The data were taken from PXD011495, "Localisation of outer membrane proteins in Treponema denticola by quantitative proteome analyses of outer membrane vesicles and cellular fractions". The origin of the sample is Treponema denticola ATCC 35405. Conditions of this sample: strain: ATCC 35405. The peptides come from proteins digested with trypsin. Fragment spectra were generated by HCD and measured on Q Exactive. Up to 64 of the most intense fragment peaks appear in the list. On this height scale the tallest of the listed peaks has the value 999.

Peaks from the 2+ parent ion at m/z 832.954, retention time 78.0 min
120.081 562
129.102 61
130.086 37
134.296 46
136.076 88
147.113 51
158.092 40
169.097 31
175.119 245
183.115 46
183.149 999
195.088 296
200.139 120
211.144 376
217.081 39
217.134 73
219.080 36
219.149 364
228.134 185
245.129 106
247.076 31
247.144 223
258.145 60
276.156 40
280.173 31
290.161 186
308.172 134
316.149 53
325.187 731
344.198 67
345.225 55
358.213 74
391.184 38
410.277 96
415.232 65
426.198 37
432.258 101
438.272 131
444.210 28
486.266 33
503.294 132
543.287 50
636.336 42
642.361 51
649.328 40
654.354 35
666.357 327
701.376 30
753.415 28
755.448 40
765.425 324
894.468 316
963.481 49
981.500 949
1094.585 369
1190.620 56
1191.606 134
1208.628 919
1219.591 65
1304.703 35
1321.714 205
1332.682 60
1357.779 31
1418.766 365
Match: VFPINLSEVYASGIR
Conf.: 99%
Could also be: none close
Modified residues: none | Formula: C77H121N19O22 | Monoisotopic mass: 1663.8934 Da | Matched intensity: 84% | Bonds covered: 12 of 14 | Measured neutral mass: 1663.893 Da | Order not shown by the fragments: V1-F2, G13-I14
Fragment annotation: immonium F = 120.08, immonium Y = 136.08, y1-NH3 = 158.09, y1 = 175.12, internal-PI-CO = 183.15, internal-IN-CO = 200.14, internal-PI = 211.14, internal-SE = 217.08, internal-FP-CO = 217.13, a2 = 219.15, internal-IN = 228.13, internal-FP = 245.13, b2 = 247.14, internal-SGI = 258.15, internal-SEV = 316.15, internal-PIN = 325.19, b3 = 344.20, y3 = 345.23, internal-FPI = 358.21, y4-NH3 = 415.23, y4 = 432.26, internal-PINL = 438.27, internal-NLSE = 444.21, y5-NH3 = 486.27, y5 = 503.29, y6-NH3 = 649.33, y6 = 666.36, y13-NH3(2+) = 701.38, y7 = 765.43, y8 = 894.47, y9 = 981.50, y10 = 1094.59, y11-H2O = 1190.62, y11-NH3 = 1191.61, y11 = 1208.63, y12 = 1321.71, y13 = 1418.77